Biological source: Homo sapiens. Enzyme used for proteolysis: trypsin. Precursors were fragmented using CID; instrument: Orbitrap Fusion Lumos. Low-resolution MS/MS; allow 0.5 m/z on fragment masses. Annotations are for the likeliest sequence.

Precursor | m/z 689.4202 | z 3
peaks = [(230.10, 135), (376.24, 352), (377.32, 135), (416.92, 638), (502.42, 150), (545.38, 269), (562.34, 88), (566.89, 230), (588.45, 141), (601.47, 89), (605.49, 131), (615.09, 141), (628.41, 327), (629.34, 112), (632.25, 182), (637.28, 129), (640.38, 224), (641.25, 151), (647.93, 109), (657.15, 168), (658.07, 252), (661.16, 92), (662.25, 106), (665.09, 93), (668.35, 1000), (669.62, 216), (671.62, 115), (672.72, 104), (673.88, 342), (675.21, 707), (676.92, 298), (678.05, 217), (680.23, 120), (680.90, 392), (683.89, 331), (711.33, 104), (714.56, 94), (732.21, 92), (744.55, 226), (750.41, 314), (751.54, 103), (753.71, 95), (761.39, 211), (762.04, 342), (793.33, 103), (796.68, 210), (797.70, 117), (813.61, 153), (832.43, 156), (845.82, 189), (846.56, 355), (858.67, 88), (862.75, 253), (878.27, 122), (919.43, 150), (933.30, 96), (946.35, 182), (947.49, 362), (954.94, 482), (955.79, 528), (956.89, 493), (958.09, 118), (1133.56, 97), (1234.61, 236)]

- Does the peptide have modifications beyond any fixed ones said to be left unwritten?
  Yes. The peptide carries the following: a TMT 6/10/11-plex tag on the N-terminus, a TMT 6/10/11-plex tag on K10 and a TMT 6/10/11-plex tag on K12.

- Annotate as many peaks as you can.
    376.24 y1
  416.92 y3^2+
  545.38 b3
  605.49 y6^2+
  662.25 y7^2+
  744.55 b5
  761.39 y9^2+
  796.68 b10^2+
  832.43 y3
  845.82 b11^2+
  862.75 y11^2+
  947.49 y4
  1234.61 b9

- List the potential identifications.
  [TMT6plex]-LSDAQIYVDK[TMT6plex]VK[TMT6plex] (confidence 0.99)

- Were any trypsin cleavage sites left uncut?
  The chain stayed uncut after K10, which makes 1.